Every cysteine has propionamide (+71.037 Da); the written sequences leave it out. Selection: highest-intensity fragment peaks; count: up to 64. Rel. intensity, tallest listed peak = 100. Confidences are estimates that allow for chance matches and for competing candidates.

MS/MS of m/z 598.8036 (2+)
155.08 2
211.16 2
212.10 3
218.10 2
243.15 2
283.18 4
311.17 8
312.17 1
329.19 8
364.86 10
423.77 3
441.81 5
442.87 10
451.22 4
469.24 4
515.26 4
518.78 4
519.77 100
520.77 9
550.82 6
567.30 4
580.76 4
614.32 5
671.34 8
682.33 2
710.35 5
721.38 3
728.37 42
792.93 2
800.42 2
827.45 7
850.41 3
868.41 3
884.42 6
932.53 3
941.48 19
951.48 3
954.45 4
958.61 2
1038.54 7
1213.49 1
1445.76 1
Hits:
#1 GTPGGVGGVGEPGR	very high, 99%
Mods: none
Formula: C49H81N17O18
Intensity explained: 70%
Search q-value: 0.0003
Precursor neutral mass: 1195.593 Da
Residues the ladder does not order: G1-T2, G10-E11, P12-R14
Interpreted peaks: 329.19 is y3; 515.26 is y5; 614.32 is y6; 671.34 is y7; 728.37 is y8; 827.45 is y9; 941.48 is y11; 1038.54 is y12; 519.77 is y12^2; 469.24 is b6; 868.41 is b11; 312.17 is y3-NH3; 710.35 is y8-H2O; 451.22 is b6-H2O; 721.38 is b10-H2O; 850.41 is b11-H2O; 311.17 is internal PGGV

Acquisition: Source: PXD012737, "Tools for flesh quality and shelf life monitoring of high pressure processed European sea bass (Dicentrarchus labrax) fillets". Source organism: Dicentrarchus labrax. Recorded for this sample: run type: pooled QC. The protein sample was treated with trypsin for digestion. MS instrument: TripleTOF 5600.